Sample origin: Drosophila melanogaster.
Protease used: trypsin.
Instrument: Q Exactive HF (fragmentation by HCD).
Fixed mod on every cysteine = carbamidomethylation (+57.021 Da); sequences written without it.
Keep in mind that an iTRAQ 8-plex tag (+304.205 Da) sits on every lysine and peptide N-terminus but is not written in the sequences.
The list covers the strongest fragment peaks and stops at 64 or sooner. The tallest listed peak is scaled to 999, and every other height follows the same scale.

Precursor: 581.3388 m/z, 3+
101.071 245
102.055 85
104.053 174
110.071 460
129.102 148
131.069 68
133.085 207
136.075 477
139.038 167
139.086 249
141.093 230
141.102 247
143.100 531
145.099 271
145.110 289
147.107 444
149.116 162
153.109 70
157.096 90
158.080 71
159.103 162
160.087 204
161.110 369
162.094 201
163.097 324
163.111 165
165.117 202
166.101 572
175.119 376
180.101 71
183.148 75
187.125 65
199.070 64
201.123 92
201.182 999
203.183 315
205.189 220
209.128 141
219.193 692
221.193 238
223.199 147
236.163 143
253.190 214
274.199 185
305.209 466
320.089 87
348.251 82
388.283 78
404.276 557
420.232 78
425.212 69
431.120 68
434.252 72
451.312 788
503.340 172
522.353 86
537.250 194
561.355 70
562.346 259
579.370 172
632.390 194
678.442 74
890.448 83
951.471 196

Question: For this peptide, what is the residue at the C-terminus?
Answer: Lysine, symbol K.

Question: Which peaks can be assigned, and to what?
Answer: 451.312: y1+ +K | 579.370: y2+ +Q | 678.442: y3+ +V | 404.276: b1+ +V | 503.340: b2+ +V | 632.390: b3+ +E | 951.471: b6+ +GM[Oxidation]D | 562.346: y2-NH3+ | 101.071: Q immonium | 102.055: E immonium | 104.053: M immonium | 305.209: tag ion

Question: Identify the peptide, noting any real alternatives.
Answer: VVEGM[Oxidation]DIVQK
Confidence: 0.99
Lower-ranked matches: none in contention